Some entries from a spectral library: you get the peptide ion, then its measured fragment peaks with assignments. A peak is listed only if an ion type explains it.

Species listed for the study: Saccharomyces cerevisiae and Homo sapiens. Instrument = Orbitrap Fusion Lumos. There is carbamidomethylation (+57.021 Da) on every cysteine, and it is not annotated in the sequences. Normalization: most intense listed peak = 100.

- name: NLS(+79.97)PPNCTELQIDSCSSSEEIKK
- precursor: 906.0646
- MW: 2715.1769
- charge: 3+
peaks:
200.1398 | 34 a2,
211.1084 | 14 b2-NH3,
228.1351 | 18 b2,
242.1508 | 20 int LQ,
275.2087 | 32 y2,
297.1568 | 62 b3-H3PO4,
388.2933 | 13 y3,
395.1340 | 21 b3,
517.3370 | 13 y4,
577.7733 | 11 y10++,
635.2850 | 13 y11++,
699.2801 | 28 int PPNCTE,
733.4114 | 16 y6,
820.4449 | 28 y7,
866.3875 | 14 b8-H3PO4,
995.4262 | 24 b9-H3PO4,
1067.5073 | 27 y9,
1113.0109 | 21 y19++,
1113.5105 | 38 y19++ isotope,
1153.0284 | 20 y20-NH3++,
1154.5380 | 60 y10,
1161.5359 | 69 y20++,
1269.5670 | 100 y11,
1382.6493 | 51 y12,
1510.6997 | 16 y13,
1623.8059 | 10 y14
//
How sure: 0.99

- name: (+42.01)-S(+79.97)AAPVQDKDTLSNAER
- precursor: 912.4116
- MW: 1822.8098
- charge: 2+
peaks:
169.0966 | 1 int AP,
175.1187 | 3 y1,
183.0760 | 4 b2-H3PO4,
254.1136 | 3 b3-H3PO4,
325.1858 | 3 int PVQ,
351.1646 | 4 b4-H3PO4,
440.2121 | 5 int PVQD,
450.2325 | 3 b5-H3PO4,
576.2709 | 4 y5,
629.8033 | 2 y11-H2O++,
638.8071 | 3 y11++,
727.8656 | 4 y13-H2O++,
736.8691 | 34 y13++,
772.3868 | 4 y14++,
790.4012 | 5 y7,
807.9000 | 3 y15++,
863.4215 | 100 parent-H3PO4++,
905.4323 | 9 y8,
936.4427 | 2 b9-H3PO4,
1033.5253 | 8 y9,
1148.5524 | 9 y10,
1276.6099 | 6 y11,
1375.6797 | 2 y12,
1376.6803 | 3 y12 isotope,
1472.7338 | 7 y13
//
How sure: 0.99

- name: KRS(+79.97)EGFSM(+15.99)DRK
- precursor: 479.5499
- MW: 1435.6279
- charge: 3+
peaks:
129.1024 | 28 y1-H2O,
294.6594 | 16 y5-CH4SO++,
303.2147 | 28 y2,
326.6592 | 19 y5++,
344.1832 | 11 b6-H3PO4++,
393.1718 | 15 b6++,
418.2424 | 19 y3,
436.8533 | 25 y10+++,
446.8926 | 100 parent-H3PO4+++,
458.2190 | 70 parent-CH4SO+++,
473.5478 | 15 parent-H2O+++,
473.8793 | 25 parent-NH3+++,
483.2697 | 10 b4-H3PO4,
501.2800 | 28 y4-CH4SO,
540.2908 | 13 b5-H3PO4,
565.2791 | 20 y4,
588.3127 | 52 y5-CH4SO,
605.7869 | 11 y10-H3PO4++,
621.2416 | 10 b5-NH3,
638.2686 | 11 b5,
652.3110 | 51 y5,
687.3604 | 12 b6-H3PO4
//
How sure: 0.99